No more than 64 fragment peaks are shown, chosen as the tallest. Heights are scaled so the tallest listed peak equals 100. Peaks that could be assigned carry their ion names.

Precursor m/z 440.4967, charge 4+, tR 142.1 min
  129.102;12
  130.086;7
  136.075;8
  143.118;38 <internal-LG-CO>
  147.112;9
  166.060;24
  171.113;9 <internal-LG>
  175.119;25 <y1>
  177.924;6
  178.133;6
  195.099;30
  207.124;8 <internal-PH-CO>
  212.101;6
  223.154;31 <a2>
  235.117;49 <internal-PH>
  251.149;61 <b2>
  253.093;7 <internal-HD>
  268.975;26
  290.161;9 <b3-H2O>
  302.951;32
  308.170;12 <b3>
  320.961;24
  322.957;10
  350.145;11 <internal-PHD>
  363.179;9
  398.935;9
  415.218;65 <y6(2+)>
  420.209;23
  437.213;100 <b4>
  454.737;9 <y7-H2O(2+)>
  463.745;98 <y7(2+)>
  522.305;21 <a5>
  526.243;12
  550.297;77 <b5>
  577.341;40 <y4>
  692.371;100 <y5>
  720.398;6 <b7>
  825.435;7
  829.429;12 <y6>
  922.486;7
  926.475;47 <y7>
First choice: HLGELLGIPHDLVW(+3.99)R (prob. 85%)
Mods: oxidation to kynurenine on W14; Theoretical neutral mass: 1757.9577 Da; Precursor error: +0.0 ppm; Intensity explained: 76%; Cleavages seen: 10 of 14; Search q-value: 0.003; Source protein: GMP synthase [glutamine-hydrolyzing] (GUA1, P38625); Protein positions: 386-400; Species: Saccharomyces cerevisiae

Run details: The sample derives from Saccharomyces cerevisiae. Sample conditions: material: whole cell lysate, affinity pulldown eluate; medium: YPD; time: mid-exponential phase. For digestion, trypsin was used. MS used: Q Exactive.